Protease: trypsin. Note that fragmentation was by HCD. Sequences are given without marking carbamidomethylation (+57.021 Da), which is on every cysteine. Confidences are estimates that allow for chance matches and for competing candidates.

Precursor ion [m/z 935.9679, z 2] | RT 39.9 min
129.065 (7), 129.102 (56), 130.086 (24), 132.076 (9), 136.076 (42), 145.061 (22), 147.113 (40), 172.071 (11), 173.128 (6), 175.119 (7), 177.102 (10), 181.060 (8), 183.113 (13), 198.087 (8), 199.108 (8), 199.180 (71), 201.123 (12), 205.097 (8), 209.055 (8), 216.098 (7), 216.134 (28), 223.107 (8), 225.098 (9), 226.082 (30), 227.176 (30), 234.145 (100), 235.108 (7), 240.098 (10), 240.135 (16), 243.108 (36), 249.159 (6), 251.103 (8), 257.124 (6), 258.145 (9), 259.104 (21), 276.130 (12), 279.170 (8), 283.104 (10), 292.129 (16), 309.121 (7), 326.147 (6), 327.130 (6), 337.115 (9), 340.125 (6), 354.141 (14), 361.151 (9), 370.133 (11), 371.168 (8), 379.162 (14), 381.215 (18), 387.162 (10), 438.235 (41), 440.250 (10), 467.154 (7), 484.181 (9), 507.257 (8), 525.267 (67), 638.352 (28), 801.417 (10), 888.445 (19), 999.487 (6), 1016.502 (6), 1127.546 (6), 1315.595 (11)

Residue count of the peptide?
Its length is 17 residues.

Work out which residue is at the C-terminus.
K, lysine.

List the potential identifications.
LLSGNQNQQSYLSGFSK
P(correct): 99%

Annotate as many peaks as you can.
129.102: y1-H2O
130.086: y1-NH3
136.076: Y immonium
145.061: int SG
147.113: y1
172.071: int GN
173.128: int LS-CO
177.102: int GF-CO
183.113: int LS-H2O
198.087: int QS-H2O
199.180: a2
201.123: int LS
205.097: int GF
216.098: int QS
216.134: y2-H2O
223.107: int SY-CO
227.176: b2
234.145: y2
235.108: int FS
240.135: int LSG-H2O
243.108: int NQ
251.103: int SY
257.124: int QQ
258.145: int LSG
259.104: int SGN
292.129: int SGF
361.151: int QSY-H2O
371.168: int QNQ
379.162: int QSY
381.215: y3
387.162: int SGNQ
438.235: y4
507.257: y5-H2O
525.267: y5
638.352: y6
801.417: y7
888.445: y8
999.487: y9-NH3
1016.502: y9
1127.546: y10-NH3